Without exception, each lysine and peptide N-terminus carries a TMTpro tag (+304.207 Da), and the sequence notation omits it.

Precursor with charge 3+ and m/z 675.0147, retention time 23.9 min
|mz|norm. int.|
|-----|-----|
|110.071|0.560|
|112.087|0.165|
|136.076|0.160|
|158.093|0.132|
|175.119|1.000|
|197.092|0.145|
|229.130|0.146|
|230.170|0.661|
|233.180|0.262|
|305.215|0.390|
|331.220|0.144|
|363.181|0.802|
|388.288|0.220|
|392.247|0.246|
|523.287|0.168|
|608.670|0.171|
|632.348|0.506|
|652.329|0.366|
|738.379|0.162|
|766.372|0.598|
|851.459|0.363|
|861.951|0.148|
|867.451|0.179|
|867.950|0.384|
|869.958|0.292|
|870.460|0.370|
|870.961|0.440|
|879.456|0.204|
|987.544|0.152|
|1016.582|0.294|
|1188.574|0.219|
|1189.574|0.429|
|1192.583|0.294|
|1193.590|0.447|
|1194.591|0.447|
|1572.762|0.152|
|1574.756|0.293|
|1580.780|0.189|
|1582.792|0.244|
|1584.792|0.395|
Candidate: SMENIM[Oxidation]EM[Oxidation]NKR (confidence 0.99)
Modified residues: oxidation on M6 and oxidation on M8
Formula: C70[13C]14H145N19[15N]4O27S3
Theoretical neutral mass: 2022.0193 Da
Precursor mass error: +1.4 ppm
Bond coverage: 6 of 10
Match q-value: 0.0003
From protein: Disks large homolog 1 (DLG1, Q12959)
Residues: 834-844
Organism: Homo sapiens
Residues whose order the peaks leave open: M6-K10
Peaks accounted for:
m/z 112.087: imm R-17
m/z 158.093: y1-17
m/z 175.119: y1
m/z 305.215: cleaved tag
m/z 392.247: b1
m/z 523.287: b2
m/z 652.329: b3
m/z 738.379: a4
m/z 766.372: b4
m/z 851.459: a5
m/z 879.456: b5

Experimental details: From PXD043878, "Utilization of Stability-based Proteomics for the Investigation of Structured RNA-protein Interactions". Sample organism: Homo sapiens. Experimental condition: strain: LNCaP; material: nuclear lysate. Proteins were proteolysed with trypsin. Instrument: Orbitrap Exploris 480, HCD.